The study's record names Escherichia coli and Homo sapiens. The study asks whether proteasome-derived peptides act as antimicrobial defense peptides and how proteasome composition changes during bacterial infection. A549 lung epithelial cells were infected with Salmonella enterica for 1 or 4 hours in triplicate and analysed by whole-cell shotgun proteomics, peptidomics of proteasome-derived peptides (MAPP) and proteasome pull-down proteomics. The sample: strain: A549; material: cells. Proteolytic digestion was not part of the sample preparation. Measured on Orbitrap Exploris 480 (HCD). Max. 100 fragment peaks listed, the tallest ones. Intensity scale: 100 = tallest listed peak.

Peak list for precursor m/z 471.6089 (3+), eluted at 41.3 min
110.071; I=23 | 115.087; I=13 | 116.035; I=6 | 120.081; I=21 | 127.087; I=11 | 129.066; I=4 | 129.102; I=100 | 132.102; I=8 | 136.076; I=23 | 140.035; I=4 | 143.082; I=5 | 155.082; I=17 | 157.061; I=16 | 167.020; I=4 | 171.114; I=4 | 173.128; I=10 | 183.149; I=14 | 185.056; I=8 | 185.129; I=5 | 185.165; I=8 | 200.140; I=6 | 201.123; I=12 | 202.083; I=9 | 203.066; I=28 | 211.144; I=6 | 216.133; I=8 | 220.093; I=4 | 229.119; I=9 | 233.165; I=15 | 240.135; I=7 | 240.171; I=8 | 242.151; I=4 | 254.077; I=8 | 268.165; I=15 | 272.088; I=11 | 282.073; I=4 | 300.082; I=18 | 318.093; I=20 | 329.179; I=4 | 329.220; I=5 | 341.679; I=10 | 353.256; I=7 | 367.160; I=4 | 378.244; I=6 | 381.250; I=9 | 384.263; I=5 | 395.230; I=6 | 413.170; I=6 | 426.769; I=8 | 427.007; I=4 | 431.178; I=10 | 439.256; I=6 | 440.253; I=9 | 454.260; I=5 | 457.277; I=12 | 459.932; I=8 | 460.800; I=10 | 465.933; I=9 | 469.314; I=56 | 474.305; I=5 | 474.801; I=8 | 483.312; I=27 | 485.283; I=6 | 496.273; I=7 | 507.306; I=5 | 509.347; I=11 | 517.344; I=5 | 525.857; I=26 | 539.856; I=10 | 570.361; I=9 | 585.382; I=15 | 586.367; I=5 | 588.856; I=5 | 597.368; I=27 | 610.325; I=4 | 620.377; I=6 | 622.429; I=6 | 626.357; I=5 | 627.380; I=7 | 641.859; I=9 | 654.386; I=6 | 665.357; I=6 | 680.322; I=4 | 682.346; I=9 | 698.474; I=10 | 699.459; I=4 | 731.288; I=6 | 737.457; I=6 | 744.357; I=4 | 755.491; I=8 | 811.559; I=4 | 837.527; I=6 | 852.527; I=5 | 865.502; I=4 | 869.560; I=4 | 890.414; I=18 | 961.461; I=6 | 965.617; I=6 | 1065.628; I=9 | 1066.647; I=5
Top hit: KSLQKIGPILDNS
Probability correct: 99%
Competing matches: none
Modified residues: none
Molecular formula: C62H109N17O20
Calculated mass: 1411.8035 Da
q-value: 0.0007
Taxon: Homo sapiens
Observed mass: 1411.805 Da
Residues the ladder does not order: K1-S2, I6-G7
Annotation:
- y2 +NS, 220.09
- b2 +KS, 216.13
- b3 +L, 329.22
- b4 +Q, 457.28
- b5 +K, 585.38
- b7 +IG, 755.49
- b7 2+, 378.24
- b8 +P, 852.53
- b8 2+, 426.77
- b9 +I, 965.62
- b9 2+, 483.31
- b10 2+ +L, 539.86
- b11 2+ +D, 597.37
- b12 2+ +N, 654.39
- y2-H2O, 202.08
- y2-NH3, 203.07
- y3-NH3, 318.09
- y4-NH3, 431.18
- b4-NH3, 440.25
- b7-H2O, 737.46
- b9-H2O 2+, 474.31
- b9-NH3 2+, 474.80
- b11-NH3 2+, 588.86
- precursor-NH3 3+, 465.93
- internal-IGP, 268.17
- internal-IGPI, 381.25
- internal-PILD, 439.26